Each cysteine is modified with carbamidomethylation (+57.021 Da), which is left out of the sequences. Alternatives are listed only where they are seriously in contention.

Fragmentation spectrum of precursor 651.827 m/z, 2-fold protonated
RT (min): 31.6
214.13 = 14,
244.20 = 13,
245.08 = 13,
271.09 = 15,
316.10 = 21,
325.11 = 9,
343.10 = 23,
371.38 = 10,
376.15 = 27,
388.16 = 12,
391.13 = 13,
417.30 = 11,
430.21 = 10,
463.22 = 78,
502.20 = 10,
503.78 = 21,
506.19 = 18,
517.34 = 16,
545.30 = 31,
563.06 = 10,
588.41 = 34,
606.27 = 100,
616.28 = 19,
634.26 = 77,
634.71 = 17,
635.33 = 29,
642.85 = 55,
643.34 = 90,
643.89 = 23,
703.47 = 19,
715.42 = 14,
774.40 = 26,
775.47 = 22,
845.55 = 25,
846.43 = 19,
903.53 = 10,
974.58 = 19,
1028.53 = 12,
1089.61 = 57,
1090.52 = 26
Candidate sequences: {"NVDEAADAELKK": "99%"}
Modifications: none; Elemental formula: C54H91N15O22; Monoisotopic mass: 1301.6463 Da; Bond coverage: 8 of 11; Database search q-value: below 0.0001; Organism: Prymnesium parvum; Observed mass: 1301.639 Da
Fragment assignments: 1089.61 y10, 642.85 prec-H2O^2, 588.41 y5, 545.30 y10^2, 774.40 y7, 1090.52 y10 13C, 845.55 y8, 703.47 y6, 974.58 y9, 517.34 y4, 214.13 b2, 715.42 b7, 1028.53 b10, 371.38 y3-NH3, 430.21 a4

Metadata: Material from Prymnesium parvum was analysed. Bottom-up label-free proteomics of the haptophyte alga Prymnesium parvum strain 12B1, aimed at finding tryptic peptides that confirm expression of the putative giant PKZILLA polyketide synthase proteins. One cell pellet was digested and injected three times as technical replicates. Sample conditions: strain: 12B1; material: lyophilized cell pellet; extract: tryptic peptides (urea/SDS lysate). Enzyme used for proteolysis: trypsin. Instrument: Orbitrap Fusion (fragmentation by CID). The fragment scans are low resolution (about ±0.5 m/z).